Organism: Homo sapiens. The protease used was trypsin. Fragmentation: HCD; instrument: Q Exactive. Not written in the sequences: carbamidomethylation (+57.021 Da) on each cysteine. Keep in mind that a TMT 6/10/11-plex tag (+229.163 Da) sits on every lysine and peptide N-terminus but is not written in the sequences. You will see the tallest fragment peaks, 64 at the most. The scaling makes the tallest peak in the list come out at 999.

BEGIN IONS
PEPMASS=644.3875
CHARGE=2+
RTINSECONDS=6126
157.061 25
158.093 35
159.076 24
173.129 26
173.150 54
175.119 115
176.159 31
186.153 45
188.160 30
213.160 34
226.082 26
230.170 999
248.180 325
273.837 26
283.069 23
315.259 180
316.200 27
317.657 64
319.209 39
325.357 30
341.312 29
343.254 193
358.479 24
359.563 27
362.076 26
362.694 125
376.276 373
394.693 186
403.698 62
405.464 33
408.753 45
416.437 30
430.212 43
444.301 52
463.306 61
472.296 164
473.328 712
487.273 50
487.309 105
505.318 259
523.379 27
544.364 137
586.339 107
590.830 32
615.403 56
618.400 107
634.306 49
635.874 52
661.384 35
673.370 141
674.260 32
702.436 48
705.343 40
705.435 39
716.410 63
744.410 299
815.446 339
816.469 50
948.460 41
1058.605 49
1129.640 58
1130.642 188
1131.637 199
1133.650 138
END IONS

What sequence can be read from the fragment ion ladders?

The neutral mass calculated from the precursor m/z 644.3875 and charge 2+ is 1286.760 Da.

y ladder (C-terminus first), start = water + proton (19.018):
y1 376.276: +357.258 = K(+229.16)
y2 473.328: +97.052 = P
y3 544.364: +71.036 = A
y4 615.403: +71.039 = A
y5 702.436: +87.033 = S
y6 816.469: +114.033 = N
Remainder from the last y ion to MH+: 471.30 = perhaps E + L/I, after taking off the terminal +229.16 (order unknown)

b series from the N-terminal end, starting value H+ (1.007):
b1 343.254: +342.247 = L/I with the terminal +229.16
b2 472.296: +129.042 = E
b3 586.339: +114.043 = N
b4 673.370: +87.031 = S
b5 744.410: +71.040 = A
b6 815.446: +71.036 = A
Gap from the last b ion to MH+ - H2O: 454.31 = perhaps K(+229.16) + P (order unknown)

The peptide in the match is LENSAAPK, at 1286.760 Da by calculation. Caveat: nothing in these steps tells L from I.

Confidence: confident, 99%
Identified fragments:
y1	376.276
y2	473.328
y3	544.364
y4	615.403
y5	702.436
y6	816.469
b1	343.254
b2	472.296
b3	586.339
b4	673.370
b5	744.410
b6	815.446
a1	315.259
a2	444.301
a5	716.410
precursor-NH3++	635.874
int(SA)	159.076
cleaved tag	230.170